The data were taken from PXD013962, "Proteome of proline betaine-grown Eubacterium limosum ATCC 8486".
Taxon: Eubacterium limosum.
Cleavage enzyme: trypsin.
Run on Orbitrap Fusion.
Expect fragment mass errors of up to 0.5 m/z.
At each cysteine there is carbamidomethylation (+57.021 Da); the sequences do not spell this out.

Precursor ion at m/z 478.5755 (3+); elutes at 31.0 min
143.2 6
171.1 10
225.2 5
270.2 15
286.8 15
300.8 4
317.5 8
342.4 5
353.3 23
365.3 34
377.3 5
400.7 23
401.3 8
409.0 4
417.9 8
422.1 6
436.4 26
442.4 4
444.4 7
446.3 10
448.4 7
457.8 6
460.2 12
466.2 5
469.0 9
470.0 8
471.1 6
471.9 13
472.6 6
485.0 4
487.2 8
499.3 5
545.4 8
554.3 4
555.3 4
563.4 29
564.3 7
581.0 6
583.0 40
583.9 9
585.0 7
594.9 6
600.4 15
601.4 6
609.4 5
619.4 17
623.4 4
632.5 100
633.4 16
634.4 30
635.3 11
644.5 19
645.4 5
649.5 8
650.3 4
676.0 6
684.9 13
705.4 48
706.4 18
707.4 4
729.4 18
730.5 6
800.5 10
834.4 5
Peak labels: {"y3 +MVK": 377.3, "y4 +A": 448.4, "y5 +D": 563.4, "y6 +A": 634.4, "y7 +A": 705.4, "y7^2": 353.3, "y8 +E": 834.4, "y8^2": 417.9, "y10^2 +CI": 554.3, "y11^2 +G": 583.0, "y12^2 +V": 632.5, "b2 +GL": 171.1, "b3 +V": 270.2, "b5 +GC": 487.2, "b6 +I": 600.4, "b7 +E": 729.4, "b7^2": 365.3, "b8 +A": 800.5, "b8^2": 400.7, "b9^2 +A": 436.4, "b12^2 +DAM": 594.9, "b13^2 +V": 644.5, "a2": 143.2, "y10-H2O^2 or y5-H2O": 545.4, "y5 13C": 564.3, "b6 13C": 601.4, "y6 13C": 635.3, "y7 13C": 706.4, "b7 13C": 730.5}
Candidate: GLVGCIEAADAMVK
Confidence: almost certain, 99%
Other contenders: none in contention
Calculated monoisotopic mass: 1432.7054 Da; Precursor mass error: -0.5 ppm; Matched intensity: 68%; Backbone bonds with an ion: 12 of 13; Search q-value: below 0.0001; Source protein: Ethanolamine utilization protein EutM (pduA, A0A0U3FC86); Residues: 13-26; Residues whose order the peaks leave open: G1-L2